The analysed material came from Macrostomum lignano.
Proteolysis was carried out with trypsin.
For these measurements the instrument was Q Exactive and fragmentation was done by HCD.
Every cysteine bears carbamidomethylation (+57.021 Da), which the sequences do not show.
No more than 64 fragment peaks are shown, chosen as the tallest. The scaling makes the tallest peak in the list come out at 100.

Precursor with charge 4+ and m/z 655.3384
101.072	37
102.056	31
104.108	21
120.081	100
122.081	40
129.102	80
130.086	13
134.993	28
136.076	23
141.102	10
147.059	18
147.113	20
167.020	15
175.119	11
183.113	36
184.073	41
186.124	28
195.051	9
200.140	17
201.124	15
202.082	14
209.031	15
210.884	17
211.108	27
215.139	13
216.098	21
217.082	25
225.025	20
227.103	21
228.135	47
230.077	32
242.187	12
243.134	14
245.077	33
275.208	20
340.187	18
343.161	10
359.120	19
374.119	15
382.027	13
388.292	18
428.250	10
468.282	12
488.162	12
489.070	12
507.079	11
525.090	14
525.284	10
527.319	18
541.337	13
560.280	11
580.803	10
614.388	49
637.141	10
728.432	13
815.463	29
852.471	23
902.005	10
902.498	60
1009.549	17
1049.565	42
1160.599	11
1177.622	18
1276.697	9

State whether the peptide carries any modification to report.
Modifications to report: none.

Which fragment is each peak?
imm(Q) 101.072, imm(E) 102.056, imm(F) 120.081, y1-H2O 129.102, y1-NH3 130.086, y1 147.113, a2 200.140, b2-NH3 211.108, b2 228.135, y2 275.208, internal PEL 340.187, b3 343.161, internal NDE 359.120, internal DEE 374.119, y3 388.292, internal GKIE 428.250, internal PELK 468.282, internal NDEE 488.162, y9++ 525.284, y10-NH3++ 580.803, y5 614.388, y6 728.432, y7 815.463, y15++ 852.471, y16++ 902.005, y8 902.498, y18++ 1009.549, y9 1049.565, y10-NH3 1160.599, y10 1177.622, y11 1276.697

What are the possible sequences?
INDEESQVGKIEVQFSSNPELKK
ID confidence: 0.99
Next best: none